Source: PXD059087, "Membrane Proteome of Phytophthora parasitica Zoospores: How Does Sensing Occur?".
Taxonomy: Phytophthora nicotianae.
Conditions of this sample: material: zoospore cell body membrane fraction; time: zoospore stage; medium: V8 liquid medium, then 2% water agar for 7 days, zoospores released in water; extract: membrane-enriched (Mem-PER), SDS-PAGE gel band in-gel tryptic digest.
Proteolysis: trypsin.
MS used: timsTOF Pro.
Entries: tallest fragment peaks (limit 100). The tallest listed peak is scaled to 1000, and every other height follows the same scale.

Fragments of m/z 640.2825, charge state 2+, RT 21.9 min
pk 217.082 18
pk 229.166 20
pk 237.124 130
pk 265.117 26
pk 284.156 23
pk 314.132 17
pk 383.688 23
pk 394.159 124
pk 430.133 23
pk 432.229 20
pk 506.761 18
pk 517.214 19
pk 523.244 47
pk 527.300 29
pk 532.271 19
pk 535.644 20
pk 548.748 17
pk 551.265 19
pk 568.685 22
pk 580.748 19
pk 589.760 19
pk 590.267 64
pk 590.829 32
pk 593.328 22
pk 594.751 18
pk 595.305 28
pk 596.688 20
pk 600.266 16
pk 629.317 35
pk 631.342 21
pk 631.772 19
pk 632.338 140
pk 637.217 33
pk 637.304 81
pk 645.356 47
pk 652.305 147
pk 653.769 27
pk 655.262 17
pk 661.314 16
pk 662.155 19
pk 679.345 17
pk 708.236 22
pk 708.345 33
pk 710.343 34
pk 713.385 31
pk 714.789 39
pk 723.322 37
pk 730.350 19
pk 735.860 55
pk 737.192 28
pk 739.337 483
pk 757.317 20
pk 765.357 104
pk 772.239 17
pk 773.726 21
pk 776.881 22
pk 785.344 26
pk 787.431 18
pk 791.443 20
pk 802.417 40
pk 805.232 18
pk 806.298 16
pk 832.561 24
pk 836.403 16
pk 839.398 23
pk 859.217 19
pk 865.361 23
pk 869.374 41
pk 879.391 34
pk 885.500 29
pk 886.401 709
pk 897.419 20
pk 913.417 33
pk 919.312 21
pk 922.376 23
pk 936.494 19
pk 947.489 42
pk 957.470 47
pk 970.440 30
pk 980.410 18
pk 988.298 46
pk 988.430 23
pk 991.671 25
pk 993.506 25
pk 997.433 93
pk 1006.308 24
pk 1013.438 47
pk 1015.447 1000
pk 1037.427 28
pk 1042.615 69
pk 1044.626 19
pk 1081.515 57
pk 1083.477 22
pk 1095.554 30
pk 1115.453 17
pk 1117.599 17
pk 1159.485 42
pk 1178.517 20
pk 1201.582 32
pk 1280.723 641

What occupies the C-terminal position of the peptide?
R (arginine).

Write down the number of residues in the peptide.
It has 10 residues.

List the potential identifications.
1. TYEFSQSDFR, confident

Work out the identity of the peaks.
y5+: 652.305
y6+: 739.337
y7+: 886.401
y8+: 1015.447
y9+: 1178.517
y9++: 589.760
b2+: 265.117
b3+: 394.159
y7-NH3+: 869.374
y8-H2O+: 997.433
y9-H2O++: 580.748
a2+: 237.124
prec-NH3++: 631.772